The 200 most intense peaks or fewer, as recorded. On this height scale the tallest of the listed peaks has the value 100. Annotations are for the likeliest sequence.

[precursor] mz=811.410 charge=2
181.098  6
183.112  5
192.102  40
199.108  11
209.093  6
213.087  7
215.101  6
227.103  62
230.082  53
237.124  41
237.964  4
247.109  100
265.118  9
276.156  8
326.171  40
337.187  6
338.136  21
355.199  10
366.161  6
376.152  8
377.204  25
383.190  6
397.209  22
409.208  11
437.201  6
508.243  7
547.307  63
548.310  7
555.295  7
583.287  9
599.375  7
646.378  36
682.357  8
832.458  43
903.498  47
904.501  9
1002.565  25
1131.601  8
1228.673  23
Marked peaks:
276.156: y2
377.204: y3
547.307: y5
646.378: y6
832.458: y7
903.498: y8
1002.565: y9
1131.601: y10
1228.673: y11
265.118: b2
247.109: b2-H2O
376.152: b3-H2O
237.124: a2
366.161: a3
199.108: internal EP-CO
209.093: internal EP-H2O
227.103: internal EP
326.171: internal PEV
397.209: internal PEVA
583.287: internal PEVAW
682.357: internal PEVAWV
548.310: y5 isotope
904.501: y8 isotope
Best hit: YTEPEVAWVGLTEK 99%
Formula: C75H112N16O24
Backbone bonds with an ion: 10 of 13
Neutral mass: 1620.805 Da
Termini: one end was not made by the enzyme
Residues the ladder does not order: Y1-T2, G10-L11, E13-K14

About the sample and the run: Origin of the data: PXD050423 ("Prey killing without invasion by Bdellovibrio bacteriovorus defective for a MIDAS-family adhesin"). Proteomics of empty E. coli prey bdelloplasts left after predation by a Bdellovibrio bacteriovorus mutant lacking the MIDAS adhesin gene bd0875. The aim was to show that predator proteins secreted during failed invasion remain in the dead prey. A single enriched sample was analysed. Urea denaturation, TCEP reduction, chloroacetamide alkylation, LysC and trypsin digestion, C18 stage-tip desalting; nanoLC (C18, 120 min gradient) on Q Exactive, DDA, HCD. Sample conditions: organism: Escherichia coli prey with Bdellovibrio bacteriovorus predator; strain: B. bacteriovorus HD100 Δbd0875 on E. coli S17-1; material: empty bdelloplasts enriched by Percoll gradient; genotype: predator deletion of bd0875 (MIDAS adhesin). enzyme=trypsin. The spectra come from Q Exactive, and fragmentation was by HCD.